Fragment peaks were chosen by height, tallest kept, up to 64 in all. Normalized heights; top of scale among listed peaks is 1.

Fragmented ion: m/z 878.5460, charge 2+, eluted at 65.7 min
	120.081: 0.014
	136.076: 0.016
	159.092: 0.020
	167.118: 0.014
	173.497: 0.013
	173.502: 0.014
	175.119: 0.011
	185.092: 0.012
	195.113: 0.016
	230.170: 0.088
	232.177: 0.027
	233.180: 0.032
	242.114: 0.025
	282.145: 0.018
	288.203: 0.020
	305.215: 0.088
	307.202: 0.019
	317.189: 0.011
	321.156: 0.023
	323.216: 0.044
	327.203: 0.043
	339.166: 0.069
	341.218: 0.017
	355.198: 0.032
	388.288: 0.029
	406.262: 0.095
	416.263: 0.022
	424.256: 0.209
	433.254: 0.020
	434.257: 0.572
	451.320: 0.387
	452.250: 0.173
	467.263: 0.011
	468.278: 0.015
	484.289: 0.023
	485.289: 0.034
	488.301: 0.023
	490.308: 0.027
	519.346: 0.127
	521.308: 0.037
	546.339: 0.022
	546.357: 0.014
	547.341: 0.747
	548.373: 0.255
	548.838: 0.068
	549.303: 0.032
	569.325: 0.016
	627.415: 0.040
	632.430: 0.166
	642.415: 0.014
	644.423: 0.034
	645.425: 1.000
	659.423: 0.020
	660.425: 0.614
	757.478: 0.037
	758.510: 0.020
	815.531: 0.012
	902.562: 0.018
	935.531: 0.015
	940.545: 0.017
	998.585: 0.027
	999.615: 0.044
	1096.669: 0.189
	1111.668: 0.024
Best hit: [TMTpro]-ELLPPSGLPPK[TMTpro]
P(correct): 0.99
Modifications: a TMTpro tag on the N-terminus and a TMTpro tag on K11
Calculated monoisotopic mass: 1755.0792 Da
Intensity explained: 83%
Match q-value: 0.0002
Order not fixed by the main ion series: none
Fragment annotation: y3 = 645.43 | b2 = 547.34 | b3 = 660.43 | b1 = 434.26 | y1 = 451.32 | y2 = 548.37 | y8 = 1096.67 | internal-PPSGL = 452.25 | a3 = 632.43 | a2 = 519.35 | a1 = 406.26 | tag ion = 305.22 | internal-PPSG = 339.17 | y8 2+ = 548.84 | y7 = 999.62 | y3-H2O = 627.42 | b4 = 757.48 | internal-PPSGLP = 549.30 | internal-PSGL = 355.20 | b7 = 998.59 | internal-PSG = 242.11 | b8 = 1111.67 | y4 = 758.51 | internal-PPS = 282.15 | y6 = 902.56 | internal-PP = 195.11 | b3-H2O = 642.42 | internal-PP-CO = 167.12 | y5 = 815.53 | internal-PS = 185.09

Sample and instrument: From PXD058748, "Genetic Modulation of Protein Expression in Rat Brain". Source species: Rattus norvegicus. Protease: trypsin. Spectra were acquired by HCD fragmentation; the instrument was Orbitrap Fusion.